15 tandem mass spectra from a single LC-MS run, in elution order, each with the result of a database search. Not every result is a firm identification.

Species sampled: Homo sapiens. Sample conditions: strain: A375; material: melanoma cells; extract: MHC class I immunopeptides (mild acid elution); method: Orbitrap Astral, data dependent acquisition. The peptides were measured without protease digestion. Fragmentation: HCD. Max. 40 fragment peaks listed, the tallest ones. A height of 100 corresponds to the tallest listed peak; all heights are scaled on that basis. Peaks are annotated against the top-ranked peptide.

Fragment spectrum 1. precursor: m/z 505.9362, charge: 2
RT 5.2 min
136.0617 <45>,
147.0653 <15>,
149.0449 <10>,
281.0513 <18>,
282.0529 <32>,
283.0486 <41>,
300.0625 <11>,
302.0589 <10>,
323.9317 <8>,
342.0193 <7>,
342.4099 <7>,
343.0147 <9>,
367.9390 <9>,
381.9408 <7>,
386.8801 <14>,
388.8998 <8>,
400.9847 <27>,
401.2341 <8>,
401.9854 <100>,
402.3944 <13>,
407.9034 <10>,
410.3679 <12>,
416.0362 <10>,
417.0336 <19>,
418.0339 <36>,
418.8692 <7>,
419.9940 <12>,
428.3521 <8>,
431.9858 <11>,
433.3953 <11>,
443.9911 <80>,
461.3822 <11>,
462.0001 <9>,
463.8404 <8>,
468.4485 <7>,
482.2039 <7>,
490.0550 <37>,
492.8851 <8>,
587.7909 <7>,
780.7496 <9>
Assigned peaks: none made
Leading candidate: no peptide assigned

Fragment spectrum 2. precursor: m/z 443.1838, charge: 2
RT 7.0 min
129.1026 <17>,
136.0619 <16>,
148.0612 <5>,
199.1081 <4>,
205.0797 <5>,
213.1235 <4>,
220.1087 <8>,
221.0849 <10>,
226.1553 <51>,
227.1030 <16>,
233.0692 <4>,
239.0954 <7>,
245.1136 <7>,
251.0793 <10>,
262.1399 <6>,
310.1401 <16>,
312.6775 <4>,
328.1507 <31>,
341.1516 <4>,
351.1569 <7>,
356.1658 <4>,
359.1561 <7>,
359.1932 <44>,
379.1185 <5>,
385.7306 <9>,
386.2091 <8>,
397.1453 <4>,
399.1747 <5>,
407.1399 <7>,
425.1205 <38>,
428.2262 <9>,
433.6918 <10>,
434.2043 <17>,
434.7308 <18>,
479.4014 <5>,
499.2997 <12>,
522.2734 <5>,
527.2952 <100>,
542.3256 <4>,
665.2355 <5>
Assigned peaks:
- y(1), 148.0612
- y(2), 245.1136
- y(3), 359.1561
- y(2)-H2O, 227.1030
- y(3)-H2O, 341.1516
Leading candidate: EGPNENPE 0.55; alternatively EPGQDNPE 0.20

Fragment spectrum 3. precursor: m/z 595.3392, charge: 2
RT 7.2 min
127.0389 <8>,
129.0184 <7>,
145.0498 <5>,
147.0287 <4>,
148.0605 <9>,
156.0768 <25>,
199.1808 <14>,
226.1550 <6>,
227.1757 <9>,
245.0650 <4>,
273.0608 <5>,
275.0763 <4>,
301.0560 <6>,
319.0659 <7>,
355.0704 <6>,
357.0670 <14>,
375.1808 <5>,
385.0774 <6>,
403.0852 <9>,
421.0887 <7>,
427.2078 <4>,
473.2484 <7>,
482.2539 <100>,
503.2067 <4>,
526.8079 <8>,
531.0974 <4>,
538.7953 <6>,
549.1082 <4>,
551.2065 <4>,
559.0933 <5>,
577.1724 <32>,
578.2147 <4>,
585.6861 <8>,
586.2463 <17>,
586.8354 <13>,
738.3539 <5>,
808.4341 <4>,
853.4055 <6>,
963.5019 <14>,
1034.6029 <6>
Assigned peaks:
- y(1), 156.0768
- y(6), 738.3539
- y(8), 963.5019
- y(8)(2+), 482.2539
- y(9)(2+), 538.7953
- b(2), 227.1757
- b(9), 1034.6029
- y(8)-H2O(2+), 473.2484
- a(2), 199.1808
- internal PK, 226.1550
Leading candidate: LLPKKTESHH 0.85
PTMs: none | Bond coverage: 4 of 9

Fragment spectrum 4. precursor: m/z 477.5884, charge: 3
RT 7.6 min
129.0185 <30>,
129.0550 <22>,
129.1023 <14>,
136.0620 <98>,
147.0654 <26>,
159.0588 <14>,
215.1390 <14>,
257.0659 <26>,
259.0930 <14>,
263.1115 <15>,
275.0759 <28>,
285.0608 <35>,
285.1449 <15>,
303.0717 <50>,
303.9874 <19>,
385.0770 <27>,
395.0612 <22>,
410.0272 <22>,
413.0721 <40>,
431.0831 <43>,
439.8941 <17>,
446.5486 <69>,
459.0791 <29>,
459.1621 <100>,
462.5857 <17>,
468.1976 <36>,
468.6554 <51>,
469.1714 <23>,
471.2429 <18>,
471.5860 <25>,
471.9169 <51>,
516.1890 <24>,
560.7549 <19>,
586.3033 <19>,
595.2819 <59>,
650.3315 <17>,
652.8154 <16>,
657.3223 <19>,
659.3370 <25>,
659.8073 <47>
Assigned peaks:
- y(10)(2+), 659.3370
- y(10)(3+), 439.8941
- b(5), 657.3223
- b(9)(2+), 586.3033
- b(10)(2+), 650.3315
- parent-H2O(3+), 471.5860
- parent-NH3(3+), 471.9169
Leading candidate: LREEEEEKKQL 0.80

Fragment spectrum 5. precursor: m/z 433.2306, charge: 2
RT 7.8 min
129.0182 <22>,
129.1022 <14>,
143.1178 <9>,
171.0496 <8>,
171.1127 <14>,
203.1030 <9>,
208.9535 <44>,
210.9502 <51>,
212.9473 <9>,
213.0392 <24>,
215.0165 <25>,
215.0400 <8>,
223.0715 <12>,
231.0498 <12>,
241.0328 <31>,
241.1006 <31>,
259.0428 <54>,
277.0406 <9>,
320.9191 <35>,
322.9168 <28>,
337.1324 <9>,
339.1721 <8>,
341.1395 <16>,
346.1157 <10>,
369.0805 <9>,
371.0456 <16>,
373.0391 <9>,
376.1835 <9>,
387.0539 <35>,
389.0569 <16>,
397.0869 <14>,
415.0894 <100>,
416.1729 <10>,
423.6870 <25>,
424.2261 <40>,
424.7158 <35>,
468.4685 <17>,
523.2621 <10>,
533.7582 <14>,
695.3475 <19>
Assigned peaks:
- y(4), 523.2621
- y(6), 695.3475
- b(2), 171.1127
- y(6)-H2O(2+), 339.1721
- a(2), 143.1178
- parent-H2O(2+), 424.2261
- parent-NH3(2+), 424.7158
Leading candidate: VATAQGRY 0.45

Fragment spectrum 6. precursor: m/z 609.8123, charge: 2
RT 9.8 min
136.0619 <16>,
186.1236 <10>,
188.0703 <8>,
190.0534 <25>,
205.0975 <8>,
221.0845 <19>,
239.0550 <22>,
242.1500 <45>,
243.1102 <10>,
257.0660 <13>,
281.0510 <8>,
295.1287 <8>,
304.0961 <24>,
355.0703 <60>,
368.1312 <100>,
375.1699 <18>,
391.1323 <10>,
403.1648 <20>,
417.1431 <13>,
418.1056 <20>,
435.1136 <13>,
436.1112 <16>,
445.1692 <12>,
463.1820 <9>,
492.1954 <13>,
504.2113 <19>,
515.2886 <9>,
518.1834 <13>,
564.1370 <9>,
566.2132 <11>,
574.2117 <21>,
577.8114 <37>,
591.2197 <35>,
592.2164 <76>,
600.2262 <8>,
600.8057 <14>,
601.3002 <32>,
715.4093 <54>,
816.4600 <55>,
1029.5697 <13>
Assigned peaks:
- y(6), 715.4093
- y(7), 816.4600
- y(9), 1029.5697
- y(9)(2+), 515.2886
- b(1), 190.0534
- b(2), 304.0961
- b(3), 403.1648
- b(4), 504.2113
- a(3), 375.1699
- parent-CH4SO(2+), 577.8114
- parent-H2O(2+), 600.8057
- parent-NH3(2+), 601.3002
Leading candidate: [+42.0106]-M[+15.9949]NVTPEVKSR 0.90
PTMs: acetylation on the N-terminus and oxidation on M1 | Bond coverage: 4 of 9 | Taxon: Homo sapiens

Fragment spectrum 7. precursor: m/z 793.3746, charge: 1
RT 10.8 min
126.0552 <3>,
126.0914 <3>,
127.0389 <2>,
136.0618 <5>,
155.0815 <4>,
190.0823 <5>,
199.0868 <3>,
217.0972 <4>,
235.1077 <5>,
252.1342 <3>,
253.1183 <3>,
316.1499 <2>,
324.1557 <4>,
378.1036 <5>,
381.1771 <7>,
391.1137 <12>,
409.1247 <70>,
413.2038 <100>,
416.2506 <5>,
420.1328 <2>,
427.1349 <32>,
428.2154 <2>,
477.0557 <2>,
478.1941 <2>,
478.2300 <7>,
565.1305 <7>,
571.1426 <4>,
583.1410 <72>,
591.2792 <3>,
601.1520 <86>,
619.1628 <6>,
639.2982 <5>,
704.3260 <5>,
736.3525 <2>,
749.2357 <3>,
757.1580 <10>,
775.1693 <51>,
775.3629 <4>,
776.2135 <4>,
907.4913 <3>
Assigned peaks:
- y(3), 316.1499
- y(4), 413.2038
- y(6), 639.2982
- y(7), 736.3525
- b(2), 155.0815
- b(3), 252.1342
- b(4), 381.1771
- b(5), 478.2300
- b(7), 704.3260
- parent-H2O, 775.3629
- internal PPE, 324.1557
Leading candidate: GPPEPPEA 0.95
PTMs: none | Bond coverage: 6 of 7 | Taxon: Homo sapiens

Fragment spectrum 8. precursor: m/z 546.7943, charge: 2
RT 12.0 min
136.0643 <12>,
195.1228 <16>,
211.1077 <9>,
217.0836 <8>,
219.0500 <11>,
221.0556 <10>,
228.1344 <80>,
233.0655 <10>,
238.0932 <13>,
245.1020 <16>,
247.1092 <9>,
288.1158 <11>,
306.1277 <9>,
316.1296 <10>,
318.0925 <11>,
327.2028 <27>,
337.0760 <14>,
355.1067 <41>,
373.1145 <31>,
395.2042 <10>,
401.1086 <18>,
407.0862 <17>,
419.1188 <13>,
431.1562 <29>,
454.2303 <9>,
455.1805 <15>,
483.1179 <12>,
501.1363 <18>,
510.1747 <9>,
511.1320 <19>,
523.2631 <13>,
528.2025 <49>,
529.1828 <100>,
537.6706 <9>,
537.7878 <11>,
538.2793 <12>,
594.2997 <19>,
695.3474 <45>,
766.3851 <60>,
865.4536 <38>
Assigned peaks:
- y(3), 395.2042
- y(4), 523.2631
- y(5), 594.2997
- y(6), 695.3474
- y(7), 766.3851
- y(8), 865.4536
- b(2), 228.1344
- b(3), 327.2028
- b(2)-NH3, 211.1077
- parent-H2O(2+), 537.7878
- parent-NH3(2+), 538.2793
Leading candidate: LNVATAQGRY 0.99
PTMs: none | Bond coverage: 6 of 9 | Taxon: Homo sapiens

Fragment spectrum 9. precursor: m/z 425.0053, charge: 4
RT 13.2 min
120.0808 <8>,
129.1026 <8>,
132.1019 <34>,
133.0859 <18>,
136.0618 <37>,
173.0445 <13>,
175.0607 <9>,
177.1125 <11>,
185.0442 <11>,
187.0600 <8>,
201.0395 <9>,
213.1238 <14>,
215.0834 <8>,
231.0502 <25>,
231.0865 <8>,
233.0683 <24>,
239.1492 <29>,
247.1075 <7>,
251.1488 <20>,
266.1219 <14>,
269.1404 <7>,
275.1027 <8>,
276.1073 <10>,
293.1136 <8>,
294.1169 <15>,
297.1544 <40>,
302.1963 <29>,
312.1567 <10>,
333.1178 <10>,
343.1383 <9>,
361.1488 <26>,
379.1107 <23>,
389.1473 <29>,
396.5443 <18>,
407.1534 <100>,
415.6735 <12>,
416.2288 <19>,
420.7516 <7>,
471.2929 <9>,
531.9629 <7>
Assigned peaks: none made
Leading candidate: none found

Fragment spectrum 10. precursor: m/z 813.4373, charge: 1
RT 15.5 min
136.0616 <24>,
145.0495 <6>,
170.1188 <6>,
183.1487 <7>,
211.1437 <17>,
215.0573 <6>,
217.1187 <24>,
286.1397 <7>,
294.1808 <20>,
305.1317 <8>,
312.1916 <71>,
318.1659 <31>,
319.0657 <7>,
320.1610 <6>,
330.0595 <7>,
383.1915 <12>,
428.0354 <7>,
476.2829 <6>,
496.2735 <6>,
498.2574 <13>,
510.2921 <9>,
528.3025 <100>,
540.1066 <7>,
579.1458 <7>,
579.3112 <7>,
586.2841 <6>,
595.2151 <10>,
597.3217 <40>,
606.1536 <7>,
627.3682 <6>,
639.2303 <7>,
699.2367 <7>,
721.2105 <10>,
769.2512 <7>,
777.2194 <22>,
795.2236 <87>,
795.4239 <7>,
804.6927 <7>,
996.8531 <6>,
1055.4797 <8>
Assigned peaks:
- y(2), 217.1187
- y(3), 318.1659
- y(5), 528.3025
- y(6), 627.3682
- b(3), 286.1397
- b(4), 383.1915
- b(5), 496.2735
- b(6), 597.3217
- y(5)-H2O, 510.2921
- b(6)-H2O, 579.3112
- parent-H2O, 795.4239
- internal PLT-H2O, 294.1808
- internal PLT, 312.1916
Leading candidate: GEVPLTPT 0.95
PTMs: none | Bond coverage: 5 of 7 | Taxon: Homo sapiens

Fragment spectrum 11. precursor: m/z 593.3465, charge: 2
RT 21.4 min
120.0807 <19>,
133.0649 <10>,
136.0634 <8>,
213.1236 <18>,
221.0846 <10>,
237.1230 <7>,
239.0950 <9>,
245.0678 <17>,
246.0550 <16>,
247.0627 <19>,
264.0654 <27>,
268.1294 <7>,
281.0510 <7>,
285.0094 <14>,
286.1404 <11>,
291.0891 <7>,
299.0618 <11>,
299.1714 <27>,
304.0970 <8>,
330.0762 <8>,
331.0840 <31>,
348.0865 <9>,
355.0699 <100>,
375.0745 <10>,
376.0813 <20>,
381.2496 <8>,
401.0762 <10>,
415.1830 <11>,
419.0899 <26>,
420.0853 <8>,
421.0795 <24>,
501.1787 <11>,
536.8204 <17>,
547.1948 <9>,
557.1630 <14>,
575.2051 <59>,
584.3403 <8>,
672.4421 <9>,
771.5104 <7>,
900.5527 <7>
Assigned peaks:
- y(6), 672.4421
- y(7), 771.5104
- y(8), 900.5527
- y(10)(2+), 536.8204
- b(3), 286.1404
- b(4), 415.1830
- b(3)-H2O, 268.1294
- parent-H2O(2+), 584.3403
Leading candidate: [+42.0106]-ATAEVLNIGKK 0.85
PTMs: acetylation on the N-terminus | Bond coverage: 4 of 10 | Taxon: Homo sapiens

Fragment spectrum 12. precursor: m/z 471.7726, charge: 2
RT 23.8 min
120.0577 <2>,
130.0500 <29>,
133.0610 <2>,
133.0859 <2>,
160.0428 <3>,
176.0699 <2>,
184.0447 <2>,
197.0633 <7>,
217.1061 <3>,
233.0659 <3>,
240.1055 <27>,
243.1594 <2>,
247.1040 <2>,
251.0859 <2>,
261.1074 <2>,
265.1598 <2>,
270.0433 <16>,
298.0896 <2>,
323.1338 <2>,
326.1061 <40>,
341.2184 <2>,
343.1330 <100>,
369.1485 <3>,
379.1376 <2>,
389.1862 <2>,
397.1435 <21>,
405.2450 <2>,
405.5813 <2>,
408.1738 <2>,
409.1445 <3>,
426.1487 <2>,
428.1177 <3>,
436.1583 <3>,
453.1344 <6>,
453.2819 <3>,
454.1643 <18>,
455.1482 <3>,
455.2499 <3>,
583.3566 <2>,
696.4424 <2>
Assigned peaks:
- y(1), 133.0610
- y(2), 247.1040
- b(3), 341.2184
- b(5), 583.3566
- b(6), 696.4424
Leading candidate: NLINKLNN 0.60; alternatively KVNQIINN 0.30

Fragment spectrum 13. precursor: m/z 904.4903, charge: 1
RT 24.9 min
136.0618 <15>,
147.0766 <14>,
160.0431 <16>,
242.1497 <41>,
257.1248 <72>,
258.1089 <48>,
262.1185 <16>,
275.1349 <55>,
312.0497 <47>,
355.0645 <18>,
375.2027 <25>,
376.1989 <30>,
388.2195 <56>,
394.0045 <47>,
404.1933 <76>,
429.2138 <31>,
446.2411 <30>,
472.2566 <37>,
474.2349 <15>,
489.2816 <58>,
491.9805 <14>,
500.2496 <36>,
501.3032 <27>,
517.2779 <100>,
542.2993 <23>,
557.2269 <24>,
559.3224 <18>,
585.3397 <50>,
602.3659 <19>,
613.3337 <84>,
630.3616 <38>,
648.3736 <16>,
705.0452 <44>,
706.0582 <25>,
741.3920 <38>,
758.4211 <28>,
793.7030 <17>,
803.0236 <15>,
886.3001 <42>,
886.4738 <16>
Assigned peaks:
- y(1), 147.0766
- y(2), 275.1349
- y(3), 388.2195
- y(4), 501.3032
- y(5), 648.3736
- b(3), 257.1248
- b(4), 404.1933
- b(5), 517.2779
- b(6), 630.3616
- b(7), 758.4211
- b(5)-NH3, 500.2496
- b(6)-NH3, 613.3337
- b(7)-NH3, 741.3920
- a(4), 376.1989
- a(5), 489.2816
- a(6), 602.3659
- parent-H2O, 886.4738
- internal LQ, 242.1497
- internal NF, 262.1185
- internal NFL, 375.2027
- internal ANFL, 446.2411
Leading candidate: AANFLLQQ 0.95
PTMs: none | Bond coverage: 5 of 7 | Taxon: Homo sapiens

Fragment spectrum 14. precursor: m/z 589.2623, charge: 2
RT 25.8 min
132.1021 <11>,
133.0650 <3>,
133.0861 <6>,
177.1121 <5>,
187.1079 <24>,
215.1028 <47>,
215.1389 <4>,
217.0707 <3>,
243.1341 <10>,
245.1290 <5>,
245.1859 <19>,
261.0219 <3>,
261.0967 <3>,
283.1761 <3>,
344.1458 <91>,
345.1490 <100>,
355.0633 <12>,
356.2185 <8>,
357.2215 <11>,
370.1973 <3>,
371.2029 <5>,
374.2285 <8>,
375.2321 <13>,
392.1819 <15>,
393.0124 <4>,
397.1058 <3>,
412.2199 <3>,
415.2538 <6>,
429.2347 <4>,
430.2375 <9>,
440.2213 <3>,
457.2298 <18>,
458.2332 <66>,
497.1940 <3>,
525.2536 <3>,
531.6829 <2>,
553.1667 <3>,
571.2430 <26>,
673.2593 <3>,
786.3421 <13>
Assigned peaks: none made
Leading candidate: not identified

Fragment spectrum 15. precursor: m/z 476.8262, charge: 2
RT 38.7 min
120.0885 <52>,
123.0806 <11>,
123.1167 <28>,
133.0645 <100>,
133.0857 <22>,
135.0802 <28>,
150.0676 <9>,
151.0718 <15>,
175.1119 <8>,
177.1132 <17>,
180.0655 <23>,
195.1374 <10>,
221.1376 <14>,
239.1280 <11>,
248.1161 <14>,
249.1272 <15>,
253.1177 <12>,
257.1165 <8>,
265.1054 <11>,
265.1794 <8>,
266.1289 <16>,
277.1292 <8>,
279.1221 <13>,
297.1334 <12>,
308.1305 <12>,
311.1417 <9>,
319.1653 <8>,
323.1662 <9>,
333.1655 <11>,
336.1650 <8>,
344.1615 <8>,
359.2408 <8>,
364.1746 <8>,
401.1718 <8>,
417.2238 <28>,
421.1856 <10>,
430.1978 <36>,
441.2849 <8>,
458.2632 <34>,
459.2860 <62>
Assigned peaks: none made
Leading candidate: no peptide assigned